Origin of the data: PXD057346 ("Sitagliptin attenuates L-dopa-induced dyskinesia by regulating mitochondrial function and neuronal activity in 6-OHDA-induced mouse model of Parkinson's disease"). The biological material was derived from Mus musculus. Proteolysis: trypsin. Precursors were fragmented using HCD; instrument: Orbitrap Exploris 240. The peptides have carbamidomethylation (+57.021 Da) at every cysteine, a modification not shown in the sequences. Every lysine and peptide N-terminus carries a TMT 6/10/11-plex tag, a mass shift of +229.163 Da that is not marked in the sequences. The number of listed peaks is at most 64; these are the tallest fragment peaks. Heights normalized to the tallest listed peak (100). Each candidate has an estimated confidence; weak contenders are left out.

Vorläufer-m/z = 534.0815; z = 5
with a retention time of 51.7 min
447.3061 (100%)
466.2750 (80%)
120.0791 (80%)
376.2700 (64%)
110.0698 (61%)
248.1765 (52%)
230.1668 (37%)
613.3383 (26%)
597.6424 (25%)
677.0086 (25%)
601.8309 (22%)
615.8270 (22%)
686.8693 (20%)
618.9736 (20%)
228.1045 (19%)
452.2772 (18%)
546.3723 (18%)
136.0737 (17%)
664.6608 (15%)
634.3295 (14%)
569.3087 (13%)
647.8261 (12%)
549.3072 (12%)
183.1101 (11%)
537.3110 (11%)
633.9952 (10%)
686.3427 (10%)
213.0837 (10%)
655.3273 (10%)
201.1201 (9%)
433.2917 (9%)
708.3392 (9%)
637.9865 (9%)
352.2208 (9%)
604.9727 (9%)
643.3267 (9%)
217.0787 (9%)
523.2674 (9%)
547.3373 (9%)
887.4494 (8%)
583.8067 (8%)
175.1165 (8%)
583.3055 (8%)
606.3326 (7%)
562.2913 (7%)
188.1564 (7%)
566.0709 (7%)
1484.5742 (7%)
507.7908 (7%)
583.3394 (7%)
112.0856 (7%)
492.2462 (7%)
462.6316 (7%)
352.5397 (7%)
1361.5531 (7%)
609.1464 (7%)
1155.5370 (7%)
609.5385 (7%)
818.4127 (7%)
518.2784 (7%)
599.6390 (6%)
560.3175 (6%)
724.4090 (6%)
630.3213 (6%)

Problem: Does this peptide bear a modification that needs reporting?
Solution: Yes, it carries oxidation on M7.

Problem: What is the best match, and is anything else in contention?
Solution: GFIRLDM[Oxidation]SEFQERHEVAK
P(correct): 99%

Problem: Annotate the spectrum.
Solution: {"y1": 376.2700, "y2": 447.3061, "y3": 546.3723, "y7++": 549.3072, "y8++": 613.3383, "y9++": 686.8693, "b3": 547.3373, "b4++": 352.2208, "b6++": 466.2750, "b8++": 583.3055, "b9++": 647.8261, "b13+++": 618.9736, "b14+++": 664.6608, "internal SE": 217.0787, "imm. H": 110.0698, "imm. R-NH3": 112.0856, "imm. F": 120.0791, "whole tag": 230.1668, "b8++ M+1": 583.8067}

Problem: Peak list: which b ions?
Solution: b3, b4, b6, b8, b9, b13 and b14.

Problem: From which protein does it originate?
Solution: Mitochondrial disaggregase (Clpb, Q60649), residues 375 to 392.